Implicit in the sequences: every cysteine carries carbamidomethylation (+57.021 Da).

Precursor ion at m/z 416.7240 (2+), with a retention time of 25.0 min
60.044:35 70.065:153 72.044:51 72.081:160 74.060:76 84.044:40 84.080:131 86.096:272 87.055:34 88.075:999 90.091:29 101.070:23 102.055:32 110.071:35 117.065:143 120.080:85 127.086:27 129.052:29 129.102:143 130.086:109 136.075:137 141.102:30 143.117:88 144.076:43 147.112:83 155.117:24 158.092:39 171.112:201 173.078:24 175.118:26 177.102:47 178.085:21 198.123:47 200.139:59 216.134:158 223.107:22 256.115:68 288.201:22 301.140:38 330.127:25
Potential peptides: no peptide assigned

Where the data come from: Proteins were subjected to digestion with trypsin. Ion dissociation was performed by HCD.